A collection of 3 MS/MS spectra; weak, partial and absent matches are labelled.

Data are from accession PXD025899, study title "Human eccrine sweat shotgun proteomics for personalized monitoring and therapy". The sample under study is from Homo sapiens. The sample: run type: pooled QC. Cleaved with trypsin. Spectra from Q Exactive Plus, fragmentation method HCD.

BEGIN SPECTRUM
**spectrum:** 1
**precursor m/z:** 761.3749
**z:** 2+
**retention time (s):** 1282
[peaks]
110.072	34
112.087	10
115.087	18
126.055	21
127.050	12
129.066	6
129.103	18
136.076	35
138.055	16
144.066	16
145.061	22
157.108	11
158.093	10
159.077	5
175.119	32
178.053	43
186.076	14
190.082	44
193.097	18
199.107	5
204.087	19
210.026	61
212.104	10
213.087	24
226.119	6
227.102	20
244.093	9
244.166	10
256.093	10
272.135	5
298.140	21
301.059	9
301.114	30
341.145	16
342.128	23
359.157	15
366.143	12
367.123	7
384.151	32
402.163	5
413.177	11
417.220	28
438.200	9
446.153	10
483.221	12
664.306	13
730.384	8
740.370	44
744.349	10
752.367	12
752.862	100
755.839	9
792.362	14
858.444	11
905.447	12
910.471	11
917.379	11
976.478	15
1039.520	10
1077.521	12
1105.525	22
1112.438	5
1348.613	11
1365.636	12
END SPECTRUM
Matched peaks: 175.12 (y1), 417.22 (y3), 730.38 (y6), 858.44 (y7), 1365.64 (y11), 664.31 (b5), 792.36 (b6), 905.45 (b7), 976.48 (b8), 1105.53 (b9), 157.11 (y1-18), 158.09 (y1-17), 272.14 (y2-17), 1348.61 (y11-17), 752.37 (prec-18(2+)), 752.86 (prec-17(2+)), 112.09 (Imm-R-17), 136.08 (Imm-Y)
Sequence: RSQYEQLAEQNR
Match probability: 0.99
Protein: Keratin, type I cytoskeletal 10 (KRT10, P13645)

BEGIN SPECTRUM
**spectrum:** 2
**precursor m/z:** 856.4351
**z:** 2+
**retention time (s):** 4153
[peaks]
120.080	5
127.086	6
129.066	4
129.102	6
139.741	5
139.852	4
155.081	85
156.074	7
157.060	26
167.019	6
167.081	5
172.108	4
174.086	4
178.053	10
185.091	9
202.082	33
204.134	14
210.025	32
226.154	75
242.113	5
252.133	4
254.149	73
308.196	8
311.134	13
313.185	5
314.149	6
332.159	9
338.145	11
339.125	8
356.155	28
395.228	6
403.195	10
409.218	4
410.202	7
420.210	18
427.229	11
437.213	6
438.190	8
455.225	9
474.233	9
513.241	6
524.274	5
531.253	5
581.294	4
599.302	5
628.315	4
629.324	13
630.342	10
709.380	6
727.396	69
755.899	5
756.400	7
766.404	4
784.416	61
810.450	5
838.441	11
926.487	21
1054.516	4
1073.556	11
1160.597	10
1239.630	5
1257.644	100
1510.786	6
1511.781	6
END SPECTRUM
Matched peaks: 204.13 (y2), 420.21 (y4), 630.34 (y6), 727.40 (y7), 784.42 (y8), 926.49 (y10), 1073.56 (y11), 1160.60 (y12), 1257.64 (y13), 629.32 (y13(2+)), 1510.79 (y16), 755.90 (y16(2+)), 202.08 (b2), 356.16 (b4), 455.23 (b5), 129.10 (y1-18), 709.38 (y7-18), 766.40 (y8-18), 838.44 (y9-17), 1239.63 (y13-18), 338.15 (b4-18), 437.21 (b5-18), 174.09 (a2), 427.23 (a5), 127.09 (PG-28 internal), 129.07 (AG internal), 155.08 (PG internal), 167.08 (SP-18 internal), 185.09 (SP internal), 242.11 (SPG internal), 252.13 (GPP internal), 254.15 (PGV internal), 308.20 (PPI internal), 314.15 (PSF-18 internal), 332.16 (PSF internal), 395.23 (PPIS internal), 403.20 (PSFA internal), 474.23 (PSFAA internal), 531.25 (PSFAAG internal), 581.29 (PPISEG internal), 120.08 (Imm-F), 756.40 (y16(2+)+i), 1511.78 (y16+i)
Sequence: [Carbamidomethyl]-GSPGVPSFAAGPPISEGK
Match probability: 0.45

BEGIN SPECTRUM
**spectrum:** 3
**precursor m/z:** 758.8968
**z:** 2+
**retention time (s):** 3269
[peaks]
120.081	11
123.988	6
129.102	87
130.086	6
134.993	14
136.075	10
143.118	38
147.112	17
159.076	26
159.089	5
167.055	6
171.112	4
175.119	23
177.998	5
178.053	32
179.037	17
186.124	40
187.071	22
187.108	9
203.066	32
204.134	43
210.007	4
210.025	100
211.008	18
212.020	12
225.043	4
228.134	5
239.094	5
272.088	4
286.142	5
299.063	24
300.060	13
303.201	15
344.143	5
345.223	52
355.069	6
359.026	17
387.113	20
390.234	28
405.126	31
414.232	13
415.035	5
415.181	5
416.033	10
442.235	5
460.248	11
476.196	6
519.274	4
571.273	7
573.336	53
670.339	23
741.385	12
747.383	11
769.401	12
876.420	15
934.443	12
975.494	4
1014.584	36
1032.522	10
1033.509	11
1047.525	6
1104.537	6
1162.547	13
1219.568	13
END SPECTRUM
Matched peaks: 147.11 (y1), 204.13 (y2), 303.20 (y3), 390.23 (y4), 519.27 (y5), 747.38 (y7), 876.42 (y8), 975.49 (y9), 171.11 (b1), 228.13 (b2), 129.10 (y1-18), 130.09 (y1-17), 186.12 (y2-18), 187.11 (y2-17), 143.12 (a1)
Sequence: [Carbamidomethyl]-LGKDAVEDLESVGK
Match probability: 0.60
Not ruled out: LGK[Carbamidomethyl]DAVEDLESVGK, 0.05